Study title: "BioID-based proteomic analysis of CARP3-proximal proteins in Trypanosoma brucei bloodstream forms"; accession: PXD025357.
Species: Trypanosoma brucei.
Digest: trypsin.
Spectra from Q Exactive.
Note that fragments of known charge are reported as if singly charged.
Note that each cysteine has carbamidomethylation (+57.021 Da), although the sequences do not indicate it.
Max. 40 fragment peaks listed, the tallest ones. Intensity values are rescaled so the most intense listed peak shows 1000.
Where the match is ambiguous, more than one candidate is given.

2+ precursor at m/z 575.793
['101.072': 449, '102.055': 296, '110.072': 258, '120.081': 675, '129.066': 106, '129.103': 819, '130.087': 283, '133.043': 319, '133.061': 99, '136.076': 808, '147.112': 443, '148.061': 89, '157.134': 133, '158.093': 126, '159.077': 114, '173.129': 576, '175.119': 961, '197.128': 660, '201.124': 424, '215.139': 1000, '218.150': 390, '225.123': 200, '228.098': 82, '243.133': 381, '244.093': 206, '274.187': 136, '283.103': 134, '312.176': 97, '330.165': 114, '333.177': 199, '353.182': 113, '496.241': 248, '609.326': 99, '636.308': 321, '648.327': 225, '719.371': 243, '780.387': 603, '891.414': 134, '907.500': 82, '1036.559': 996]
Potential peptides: {"ELQGNLYDAK": "very high"}
PTMs: none
Formula: C50H79N13O18
Share of listed intensity explained: 50%
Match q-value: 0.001
Source protein: Alpha N-terminal protein methyltransferase 1 (Tb06.4M18.660, Q584S3)
Residues: 33-42
Protein's organism: Trypanosoma brucei
Measured neutral mass: 1149.571 Da
Order not fixed by the main ion series: E1-L2, G4-N5
Annotated peaks: immonium Q 101.072 | a1 102.055 | y1-H2O 129.103 | y1-NH3 130.087 | immonium Y 136.076 | y1 147.112 | y2-NH3 201.124 | a2 215.139 | y2 218.150 | b2-H2O 225.123 | b2 243.133 | y3 333.177 | b3-H2O 353.182 | y4 496.241 | y5 609.326 | y7 780.387 | y8-NH3 891.414